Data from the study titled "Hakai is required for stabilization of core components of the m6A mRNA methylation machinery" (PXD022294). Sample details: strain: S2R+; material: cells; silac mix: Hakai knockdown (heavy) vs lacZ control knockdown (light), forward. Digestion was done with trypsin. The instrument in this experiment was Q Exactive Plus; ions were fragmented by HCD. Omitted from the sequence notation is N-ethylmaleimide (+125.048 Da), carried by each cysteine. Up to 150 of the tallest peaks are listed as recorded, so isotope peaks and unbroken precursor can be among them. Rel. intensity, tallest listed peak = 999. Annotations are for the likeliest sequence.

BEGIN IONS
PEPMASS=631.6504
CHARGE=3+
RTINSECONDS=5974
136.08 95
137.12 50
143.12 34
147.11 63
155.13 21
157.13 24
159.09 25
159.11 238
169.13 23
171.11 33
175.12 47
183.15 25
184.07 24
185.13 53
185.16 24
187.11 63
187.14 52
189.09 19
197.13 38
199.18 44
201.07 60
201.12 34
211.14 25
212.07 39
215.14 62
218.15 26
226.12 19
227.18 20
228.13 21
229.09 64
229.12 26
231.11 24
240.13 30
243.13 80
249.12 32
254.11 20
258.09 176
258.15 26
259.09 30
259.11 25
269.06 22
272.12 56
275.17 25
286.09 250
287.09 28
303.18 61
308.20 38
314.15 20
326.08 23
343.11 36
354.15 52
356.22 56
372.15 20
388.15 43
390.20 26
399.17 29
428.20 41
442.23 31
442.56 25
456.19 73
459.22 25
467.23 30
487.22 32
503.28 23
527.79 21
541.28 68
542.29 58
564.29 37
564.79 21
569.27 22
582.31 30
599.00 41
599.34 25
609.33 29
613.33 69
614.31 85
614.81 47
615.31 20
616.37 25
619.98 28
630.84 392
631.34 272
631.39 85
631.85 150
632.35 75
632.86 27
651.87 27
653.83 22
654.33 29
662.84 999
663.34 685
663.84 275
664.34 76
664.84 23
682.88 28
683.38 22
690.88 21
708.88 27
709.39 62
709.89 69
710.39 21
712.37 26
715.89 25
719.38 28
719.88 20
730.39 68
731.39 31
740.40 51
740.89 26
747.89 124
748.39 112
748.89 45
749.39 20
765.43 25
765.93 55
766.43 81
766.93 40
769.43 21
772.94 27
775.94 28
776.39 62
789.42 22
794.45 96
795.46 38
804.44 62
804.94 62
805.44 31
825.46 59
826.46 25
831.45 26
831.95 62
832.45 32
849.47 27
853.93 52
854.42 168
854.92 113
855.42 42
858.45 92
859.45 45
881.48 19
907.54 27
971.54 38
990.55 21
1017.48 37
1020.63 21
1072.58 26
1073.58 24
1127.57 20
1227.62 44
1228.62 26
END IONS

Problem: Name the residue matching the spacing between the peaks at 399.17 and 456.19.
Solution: The two peaks differ by 57.02; this matches glycine (G), residue mass 57.02.

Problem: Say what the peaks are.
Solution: y1 = 175.12, y2 = 303.18, y8 = 1017.48, y10 = 1227.62, y10++ = 614.31, y11++ = 662.84, y12++ = 719.38, y13++ = 747.89, y14++ = 804.44, b2 = 286.09, b3 = 399.17, b4 = 456.19, b5 = 569.27, y10-CH4SO++ = 582.31, y11-CH4SO++ = 630.84, y11-H2O++ = 653.83, y11-NH3++ = 654.33, y13-CH4SO++ = 715.89, b8-H2O = 858.45, a2 = 258.09, a4 = 428.20, a5 = 541.28, int. LPP = 308.20, a2 isotope = 259.09, b2 isotope = 287.09, y10++ isotope = 614.81, y10++ 2nd isotope = 615.31, y11-CH4SO++ isotope = 631.34, y11++ isotope = 663.34, y11++ 2nd isotope = 663.84, y11++ 3rd isotope = 664.34, y12++ isotope = 719.88, y13++ isotope = 748.39, y13++ 2nd isotope = 748.89, y13++ 3rd isotope = 749.39, y14++ isotope = 804.94, y14++ 2nd isotope = 805.44, b8-H2O isotope = 859.45, y10 isotope = 1228.62

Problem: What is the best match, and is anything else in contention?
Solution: GCIGLPPISHM(ox)TLEQR
Estimated confidence: 99%

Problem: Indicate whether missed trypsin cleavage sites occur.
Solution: None were missed.

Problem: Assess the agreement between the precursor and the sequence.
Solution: Compared with the calculated m/z (631.6501), the error amounts to +0.5 ppm.

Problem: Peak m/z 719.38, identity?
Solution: Ion: y12++. m/z: 719.38. Corresponds to the last 12 residues (LPPISHMTLEQR), charge 2+.